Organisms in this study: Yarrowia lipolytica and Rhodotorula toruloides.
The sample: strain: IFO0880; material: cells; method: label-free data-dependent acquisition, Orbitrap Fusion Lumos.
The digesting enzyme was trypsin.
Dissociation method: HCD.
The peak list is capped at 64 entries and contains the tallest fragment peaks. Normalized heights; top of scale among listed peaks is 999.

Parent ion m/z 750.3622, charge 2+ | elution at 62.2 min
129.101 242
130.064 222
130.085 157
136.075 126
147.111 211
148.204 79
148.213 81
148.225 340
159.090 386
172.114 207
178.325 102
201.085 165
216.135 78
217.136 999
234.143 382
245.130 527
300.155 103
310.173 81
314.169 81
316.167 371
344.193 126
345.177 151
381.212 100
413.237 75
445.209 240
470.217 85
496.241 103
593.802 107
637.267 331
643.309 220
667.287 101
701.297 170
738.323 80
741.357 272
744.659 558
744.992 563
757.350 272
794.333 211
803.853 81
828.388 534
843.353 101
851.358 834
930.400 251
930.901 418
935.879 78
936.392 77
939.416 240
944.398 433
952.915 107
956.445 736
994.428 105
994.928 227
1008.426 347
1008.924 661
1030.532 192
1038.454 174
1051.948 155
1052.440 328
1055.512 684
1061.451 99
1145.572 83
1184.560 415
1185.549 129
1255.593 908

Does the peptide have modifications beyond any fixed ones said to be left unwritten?
Nope.

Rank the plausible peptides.
MLAEVQANFDAYK
Reliability: 99%

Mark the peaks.
147.111 → y1
310.173 → y2
381.212 → y3
496.241 → y4
643.309 → y5
757.350 → y6
828.388 → y7
956.445 → y8
1055.512 → y9
1184.560 → y10
1255.593 → y11
245.130 → b2
316.167 → b3
445.209 → b4
129.101 → y1-H2O
130.085 → y1-NH3
939.416 → y8-NH3
470.217 → y8-NH3(2+)
217.136 → a2
741.357 → precursor-H2O(2+)
201.085 → internal AE
300.155 → internal AEV
314.169 → internal LAE
413.237 → internal LAEV
136.075 → Y immonium